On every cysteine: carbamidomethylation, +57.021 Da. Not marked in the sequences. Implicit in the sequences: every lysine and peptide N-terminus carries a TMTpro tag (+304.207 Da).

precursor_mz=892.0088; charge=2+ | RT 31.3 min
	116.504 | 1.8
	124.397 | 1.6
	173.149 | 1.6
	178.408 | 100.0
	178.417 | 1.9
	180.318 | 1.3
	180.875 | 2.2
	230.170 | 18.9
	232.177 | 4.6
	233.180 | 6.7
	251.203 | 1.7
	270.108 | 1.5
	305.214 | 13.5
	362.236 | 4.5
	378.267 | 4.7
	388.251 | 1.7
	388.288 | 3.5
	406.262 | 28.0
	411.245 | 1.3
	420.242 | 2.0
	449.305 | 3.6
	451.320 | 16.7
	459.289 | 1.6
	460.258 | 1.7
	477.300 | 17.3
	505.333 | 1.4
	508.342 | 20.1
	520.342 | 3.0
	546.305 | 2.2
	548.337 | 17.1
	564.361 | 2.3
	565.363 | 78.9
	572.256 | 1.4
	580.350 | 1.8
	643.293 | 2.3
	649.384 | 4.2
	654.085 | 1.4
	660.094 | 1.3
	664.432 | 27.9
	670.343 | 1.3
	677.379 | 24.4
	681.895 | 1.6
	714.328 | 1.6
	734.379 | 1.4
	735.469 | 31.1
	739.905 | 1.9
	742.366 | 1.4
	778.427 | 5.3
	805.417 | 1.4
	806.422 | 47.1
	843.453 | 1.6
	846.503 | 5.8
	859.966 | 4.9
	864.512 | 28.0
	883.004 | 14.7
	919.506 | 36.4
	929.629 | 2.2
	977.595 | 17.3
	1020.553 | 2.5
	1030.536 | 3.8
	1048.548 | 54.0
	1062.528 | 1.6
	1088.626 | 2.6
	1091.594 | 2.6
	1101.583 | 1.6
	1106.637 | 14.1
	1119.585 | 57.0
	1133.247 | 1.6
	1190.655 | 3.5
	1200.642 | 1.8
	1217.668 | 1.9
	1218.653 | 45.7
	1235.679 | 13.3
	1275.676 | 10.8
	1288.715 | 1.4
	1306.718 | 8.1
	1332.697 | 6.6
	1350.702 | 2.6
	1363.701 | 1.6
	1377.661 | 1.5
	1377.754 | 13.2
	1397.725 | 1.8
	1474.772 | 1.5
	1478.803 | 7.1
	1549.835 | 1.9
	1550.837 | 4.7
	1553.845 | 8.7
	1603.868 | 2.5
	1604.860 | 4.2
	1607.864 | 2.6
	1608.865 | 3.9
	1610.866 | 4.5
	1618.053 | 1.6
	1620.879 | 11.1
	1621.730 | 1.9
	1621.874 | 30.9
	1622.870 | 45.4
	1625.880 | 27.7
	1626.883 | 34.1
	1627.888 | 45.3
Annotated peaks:
y(1): 451.320
y(2): 508.342
y(3): 565.363
y(4): 664.432
y(5): 735.469
y(6): 864.512
y(7): 977.595
y(8): 1106.637
y(9): 1235.679
y(10): 1306.718
y(11): 1377.754
b(1): 406.262
b(2): 477.300
b(3): 548.337
b(4): 677.379
b(5): 806.422
b(6): 919.506
b(7): 1048.548
b(8): 1119.585
b(9): 1218.653
b(10): 1275.676
b(11): 1332.697
y(6)-18: 846.503
y(8)-18: 1088.626
y(9)-18: 1217.668
y(10)-18: 1288.715
b(2)-18: 459.289
b(7)-18: 1030.536
b(8)-18: 1101.583
b(9)-18: 1200.642
a(1): 378.267
a(2): 449.305
a(3): 520.342
a(4): 649.384
a(5): 778.427
a(7): 1020.553
a(8): 1091.594
a(9): 1190.655
precursor-18^2+: 883.004
cleaved tag: 305.214
Match: TAAEEIEAVGGK (near certain)
Mods: only the fixed ones
Chemical formula: C65[13C]14H133N15[15N]4O26
Error: +0.6 ppm
Explained intensity: 61%
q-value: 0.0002
Residues the ladder does not order: none

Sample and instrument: Sample from Homo sapiens. Sample details: strain: HCT116; material: cell lysate; extract: soluble fraction after 48-58 °C heat gradient; multiplexed treatments: water control, O-acetyl-ADP-ribose, ADP-ribose, nicotinamide, NAD, AMP (1 mM each). The protease used was trypsin. Spectra from Orbitrap Fusion Lumos, fragmentation method HCD.